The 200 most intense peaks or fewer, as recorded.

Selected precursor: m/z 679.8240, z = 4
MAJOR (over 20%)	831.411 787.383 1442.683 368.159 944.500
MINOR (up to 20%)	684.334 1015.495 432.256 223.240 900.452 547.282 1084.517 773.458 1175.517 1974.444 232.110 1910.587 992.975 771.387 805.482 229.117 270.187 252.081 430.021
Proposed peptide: KLSEEEALDC[+57.0215]VFGYMIFHDVSAR
Certainty: probable
Chemical formula: C120H182N30O38S2; Monoisotopic mass: 2715.2673 Da; Precursor error: -0.1 ppm; Bonds covered: 10 of 22; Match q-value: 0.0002; Measured neutral mass: 2715.267 Da; Order not shown by the fragments: K1-A7, F12-M15, V20-R23
Interpreted peaks:
229.117 internal LD
368.159 internal FGY
432.256 y4
547.282 y5
684.334 y6
771.387 y13^2
787.383 b7
831.411 y7
900.452 b8
944.500 y8
1015.495 b9
1175.517 b10
1442.683 y12

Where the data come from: In terms of species, the sample is from Nitrososphaera viennensis EN76. Biomass filtered, bead-beating lysis, TRIzol protein extraction, methanol/acetone wash, in-solution Lys-C/trypsin digestion, desalting; 0.5 µg peptides on EASY-Spray C18, label-free DDA HCD on Q Exactive Plus. Recorded for this sample: strain: EN76; material: cells; treatment: copper limitation (TETA chelator); time: 13 days; extract: TRIzol protein extract. The digest was prepared with trypsin. Instrument of acquisition: Q Exactive Plus. These are deconvoluted peaks, so an ion of higher charge, the precursor included, can appear at its 1+ m/z.